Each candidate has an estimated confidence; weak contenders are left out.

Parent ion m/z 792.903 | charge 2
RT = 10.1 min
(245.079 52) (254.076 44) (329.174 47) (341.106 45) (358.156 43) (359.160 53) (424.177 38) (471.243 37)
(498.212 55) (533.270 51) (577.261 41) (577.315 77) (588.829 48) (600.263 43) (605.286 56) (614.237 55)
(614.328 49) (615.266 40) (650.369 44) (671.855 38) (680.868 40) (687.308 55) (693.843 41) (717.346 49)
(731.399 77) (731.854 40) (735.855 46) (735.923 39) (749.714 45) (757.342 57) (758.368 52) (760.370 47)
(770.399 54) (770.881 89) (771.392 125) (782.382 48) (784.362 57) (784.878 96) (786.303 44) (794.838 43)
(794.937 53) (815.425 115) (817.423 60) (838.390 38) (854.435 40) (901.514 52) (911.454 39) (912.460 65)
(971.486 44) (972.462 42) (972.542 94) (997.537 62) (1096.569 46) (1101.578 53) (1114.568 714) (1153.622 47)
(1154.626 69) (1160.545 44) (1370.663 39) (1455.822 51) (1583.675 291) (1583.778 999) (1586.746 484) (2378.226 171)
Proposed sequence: DEILPTTPISEQKGG - 65%
Precursor neutral mass: 1583.791 Da
Fragment assignments:
605.286 y6
815.425 y8 +PI
1114.568 y11 +PTT
614.328 y12^2 +L
245.079 b2 +DE
358.156 b3 +I
471.243 b4 +L
770.399 b7 +PTT
1096.569 y11-H2O

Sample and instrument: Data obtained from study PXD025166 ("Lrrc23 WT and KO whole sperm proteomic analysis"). The biological material was derived from Mus musculus. Cleaved with trypsin. The peptides were measured on timsTOF Pro.